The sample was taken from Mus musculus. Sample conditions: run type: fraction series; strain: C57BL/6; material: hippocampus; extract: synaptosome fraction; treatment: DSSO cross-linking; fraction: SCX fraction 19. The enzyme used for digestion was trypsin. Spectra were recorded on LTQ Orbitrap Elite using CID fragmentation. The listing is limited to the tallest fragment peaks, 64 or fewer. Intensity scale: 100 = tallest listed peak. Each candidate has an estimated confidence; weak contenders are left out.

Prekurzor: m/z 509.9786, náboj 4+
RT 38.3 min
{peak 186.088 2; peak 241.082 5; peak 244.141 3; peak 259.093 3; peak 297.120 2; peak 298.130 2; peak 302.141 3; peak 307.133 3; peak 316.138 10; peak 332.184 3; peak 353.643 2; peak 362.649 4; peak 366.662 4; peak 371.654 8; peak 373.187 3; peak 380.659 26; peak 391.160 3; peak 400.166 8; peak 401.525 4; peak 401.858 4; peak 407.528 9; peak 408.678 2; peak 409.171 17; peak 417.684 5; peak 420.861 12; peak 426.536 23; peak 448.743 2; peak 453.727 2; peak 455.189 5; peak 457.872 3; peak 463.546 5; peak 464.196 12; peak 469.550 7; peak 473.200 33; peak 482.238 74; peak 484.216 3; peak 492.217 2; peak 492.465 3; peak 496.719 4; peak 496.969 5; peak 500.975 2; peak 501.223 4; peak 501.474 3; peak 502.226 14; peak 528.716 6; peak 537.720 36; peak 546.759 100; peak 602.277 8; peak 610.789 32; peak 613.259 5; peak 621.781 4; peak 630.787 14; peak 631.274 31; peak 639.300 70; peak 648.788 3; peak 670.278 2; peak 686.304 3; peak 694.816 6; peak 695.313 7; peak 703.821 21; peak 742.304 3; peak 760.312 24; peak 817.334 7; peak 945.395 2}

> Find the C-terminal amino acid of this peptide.
K, that is, lysine.

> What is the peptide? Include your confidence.
* SREEEEGQEGQDAMSRAK (99%)

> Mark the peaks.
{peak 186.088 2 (GQ internal); peak 241.082 5 (EE-H2O internal); peak 244.141 3 (b2); peak 259.093 3 (EE internal); peak 297.120 2 (?); peak 298.130 2 (?); peak 302.141 3 (?); peak 307.133 3 (b5-H2O^2+); peak 316.138 10 (b5^2+); peak 332.184 3 (y6^2+); peak 353.643 2 (?); peak 362.649 4 (?); peak 366.662 4 (?); peak 371.654 8 (b6-H2O^2+); peak 373.187 3 (b3); peak 380.659 26 (b6^2+); peak 391.160 3 (?); peak 400.166 8 (b7-H2O^2+); peak 401.525 4 (?); peak 401.858 4 (?); peak 407.528 9 (y11^3+); peak 408.678 2 (?); peak 409.171 17 (b7^2+); peak 417.684 5 (?); peak 420.861 12 (?); peak 426.536 23 (y12^3+); peak 448.743 2 (?); peak 453.727 2 (y8^2+); peak 455.189 5 (?); peak 457.872 3 (?); peak 463.546 5 (?); peak 464.196 12 (b8-H2O^2+); peak 469.550 7 (y13^3+); peak 473.200 33 (b8^2+); peak 482.238 74 (y9^2+); peak 484.216 3 (b4-H2O); peak 492.217 2 (?); peak 492.465 3 (?); peak 496.719 4 (?); peak 496.969 5 (?); peak 500.975 2 (?); peak 501.223 4 (?); peak 501.474 3 (?); peak 502.226 14 (b4); peak 528.716 6 (b9-H2O^2+); peak 537.720 36 (b9^2+); peak 546.759 100 (y10^2+); peak 602.277 8 (y11-NH3^2+); peak 610.789 32 (y11^2+); peak 613.259 5 (b5-H2O); peak 621.781 4 (?); peak 630.787 14 (y12-NH3^2+); peak 631.274 31 (b5); peak 639.300 70 (y12^2+); peak 648.788 3 (?); peak 670.278 2 (?); peak 686.304 3 (?); peak 694.816 6 (y13-H2O^2+); peak 695.313 7 (y13-NH3^2+); peak 703.821 21 (y13^2+); peak 742.304 3 (b6-H2O); peak 760.312 24 (b6); peak 817.334 7 (b7); peak 945.395 2 (b8)}

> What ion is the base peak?
m/z 546.759, ion y10^2+, the last 10 residues (EGQDAMSRAK), charge 2+.

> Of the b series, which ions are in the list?
b2, b3, b4, b5, b6, b7, b8 and b9.

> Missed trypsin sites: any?
It contains 2, located after R2 and R16.

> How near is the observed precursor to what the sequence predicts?
The error is -0.6 ppm relative to the theoretical m/z of 509.9789.